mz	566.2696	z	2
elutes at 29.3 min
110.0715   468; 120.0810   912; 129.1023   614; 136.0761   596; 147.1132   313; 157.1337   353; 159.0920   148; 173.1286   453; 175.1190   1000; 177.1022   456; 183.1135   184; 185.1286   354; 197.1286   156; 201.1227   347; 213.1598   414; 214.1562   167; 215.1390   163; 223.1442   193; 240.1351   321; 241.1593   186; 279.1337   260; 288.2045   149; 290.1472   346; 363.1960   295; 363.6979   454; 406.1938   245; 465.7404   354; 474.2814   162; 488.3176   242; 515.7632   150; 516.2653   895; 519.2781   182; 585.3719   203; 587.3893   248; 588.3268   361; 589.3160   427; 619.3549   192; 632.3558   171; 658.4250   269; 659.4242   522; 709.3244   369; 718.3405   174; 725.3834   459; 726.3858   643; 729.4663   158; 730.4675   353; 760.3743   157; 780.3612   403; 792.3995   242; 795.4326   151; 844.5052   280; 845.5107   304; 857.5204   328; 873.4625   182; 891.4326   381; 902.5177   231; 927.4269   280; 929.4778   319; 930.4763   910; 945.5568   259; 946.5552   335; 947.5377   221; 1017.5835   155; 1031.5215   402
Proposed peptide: GFFANEQYR
Reliability: 90%
Monoisotopic mass: 1130.5145 Da; Precursor mass error: +9.0 ppm; Intensity explained: 19%; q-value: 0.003; Measured neutral mass: 1130.525 Da
Fragment ions:
120.0810  imm(F)
136.0761  imm(Y)
175.1190  y1
177.1022  a2
709.3244  y5
780.3612  y6
927.4269  y7
Another precursor seems to contribute: LATNAAVTVLR [z=2] - b2 185.1286, y2 288.2045, y4 488.3176, y5 587.3893, y6 658.4250, y7 729.4663

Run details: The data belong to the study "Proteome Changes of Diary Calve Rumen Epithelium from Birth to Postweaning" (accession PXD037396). The sample under study is from Bos taurus. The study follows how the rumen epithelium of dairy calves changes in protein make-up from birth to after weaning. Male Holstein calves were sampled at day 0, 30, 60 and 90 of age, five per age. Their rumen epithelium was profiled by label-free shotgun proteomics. Conditions of this sample: strain: Holstein; material: rumen epithelium. The protein sample was treated with trypsin for digestion. Precursors were fragmented using HCD; instrument: Q Exactive HF.